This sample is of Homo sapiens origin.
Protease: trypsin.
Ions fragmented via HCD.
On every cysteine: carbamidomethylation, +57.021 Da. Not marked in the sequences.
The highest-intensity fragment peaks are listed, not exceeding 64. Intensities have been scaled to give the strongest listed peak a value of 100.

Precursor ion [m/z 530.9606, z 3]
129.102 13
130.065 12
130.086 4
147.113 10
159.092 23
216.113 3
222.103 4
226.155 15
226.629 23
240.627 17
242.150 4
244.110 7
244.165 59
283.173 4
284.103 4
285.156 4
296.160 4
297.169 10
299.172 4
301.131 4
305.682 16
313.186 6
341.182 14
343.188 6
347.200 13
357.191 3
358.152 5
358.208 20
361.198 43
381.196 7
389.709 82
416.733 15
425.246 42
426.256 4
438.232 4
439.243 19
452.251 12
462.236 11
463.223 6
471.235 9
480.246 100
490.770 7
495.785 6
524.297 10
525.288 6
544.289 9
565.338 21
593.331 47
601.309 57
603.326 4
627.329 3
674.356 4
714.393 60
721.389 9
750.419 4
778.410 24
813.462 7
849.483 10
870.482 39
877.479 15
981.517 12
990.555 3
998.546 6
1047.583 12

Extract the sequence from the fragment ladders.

The neutral mass of the precursor (m/z 530.9606, 3+) is 1589.860 Da.

The y-ion series, read from the C-terminus, with a start of 19.018 (water plus a proton):
y1 147.113: +128.095 = K
y2 244.165: +97.052 = P
y3 358.208: +114.043 = N
y4 544.289: +186.081 = W
y5 601.309: +57.020 = G
y6 714.393: +113.084 = L/I
y7 813.462: +99.069 = V
y8 870.482: +57.020 = G
y9 998.546: +128.064 = Q
From the last y ion up to MH+: 592.32 = a gap, not read here

Start at 1.007 (a proton) and follow the b series from the N-terminus:
b2 343.188: +342.181 = tentatively R + W, order unknown
b3 480.246: +137.058 = H
b4 593.331: +113.085 = L/I
b5 721.389: +128.058 = Q
b6 778.410: +57.021 = G
b7 877.479: +99.069 = V
b8 990.555: +113.076 = L/I
b9 1047.583: +57.028 = G

Combined: [gap 342.181]HLQGVLGWNPK. These steps give only the mass of each gap. Mass does not tell L from I, so L stands for either.

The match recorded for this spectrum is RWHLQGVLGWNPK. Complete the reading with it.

The gap of 342.181 is RW, calculated 342.180.
The peptide's calculated mass is 1589.858 Da.

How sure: 0.99
Fragment assignments: [(147.113, "y1"), (244.165, "y2"), (358.208, "y3"), (544.289, "y4"), (601.309, "y5"), (714.393, "y6"), (813.462, "y7"), (870.482, "y8"), (998.546, "y9"), (343.188, "b2"), (480.246, "b3"), (240.627, "b3²⁺"), (593.331, "b4"), (297.169, "b4²⁺"), (721.389, "b5"), (361.198, "b5²⁺"), (778.410, "b6"), (389.709, "b6²⁺"), (877.479, "b7"), (439.243, "b7²⁺"), (990.555, "b8"), (495.785, "b8²⁺"), (1047.583, "b9"), (524.297, "b9²⁺"), (674.356, "b11²⁺"), (129.102, "y1-H2O"), (130.086, "y1-NH3"), (226.155, "y2-H2O"), (341.182, "y3-NH3"), (981.517, "y9-NH3"), (462.236, "b3-H2O"), (463.223, "b3-NH3"), (381.196, "b6-NH3²⁺"), (452.251, "a3"), (565.338, "a4"), (750.419, "a6"), (849.483, "a7"), (525.288, "parent-NH3³⁺"), (216.113, "int. GW-CO"), (242.150, "int. LQ"), (244.110, "int. GW"), (285.156, "int. QGV"), (299.172, "int. LQG"), (301.131, "int. WN"), (357.191, "int. LGW"), (358.152, "int. GWN"), (471.235, "int. LGWN"), (159.092, "immonium W")]